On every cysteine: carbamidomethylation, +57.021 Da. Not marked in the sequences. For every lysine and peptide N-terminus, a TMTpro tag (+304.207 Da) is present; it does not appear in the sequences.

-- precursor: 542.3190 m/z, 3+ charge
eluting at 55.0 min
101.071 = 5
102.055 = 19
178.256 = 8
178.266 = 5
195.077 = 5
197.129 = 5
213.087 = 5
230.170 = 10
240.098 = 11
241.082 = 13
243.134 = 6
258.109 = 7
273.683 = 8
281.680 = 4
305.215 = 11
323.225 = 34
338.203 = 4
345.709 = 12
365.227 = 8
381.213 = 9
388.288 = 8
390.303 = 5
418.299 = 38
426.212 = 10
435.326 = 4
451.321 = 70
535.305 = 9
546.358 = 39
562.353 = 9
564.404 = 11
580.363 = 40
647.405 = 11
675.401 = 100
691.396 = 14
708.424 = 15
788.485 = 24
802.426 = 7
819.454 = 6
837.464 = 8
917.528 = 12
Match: LQELEQEK
Est. probability: 0.99
Close rivals: -
Chemical formula: C59[13C]14H123N13[15N]4O23; Bonds covered: 7 of 7; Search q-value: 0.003
Ions assigned: {"Q immonium": 101.071, "E immonium": 102.055, "internal-QE-H2O": 240.098, "internal-EL": 243.134, "internal-QE": 258.109, "y2-H2O²⁺": 281.680, "intact tag": 305.215, "y3-H2O²⁺": 345.709, "a1": 390.303, "b1": 418.299, "y1": 451.321, "b2": 546.358, "y2-H2O": 562.353, "y2": 580.363, "a3": 647.405, "b3": 675.401, "y3-NH3": 691.396, "y3": 708.424, "b4": 788.485, "y4-H2O": 819.454, "y4": 837.464, "b5": 917.528}

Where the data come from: The sample was taken from Mus musculus. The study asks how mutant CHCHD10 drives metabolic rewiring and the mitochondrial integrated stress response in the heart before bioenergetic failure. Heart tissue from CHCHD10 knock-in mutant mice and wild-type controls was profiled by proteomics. The sample: material: heart. The proteins were cleaved with trypsin. The instrument in this experiment was Orbitrap Fusion Lumos; ions were fragmented by HCD.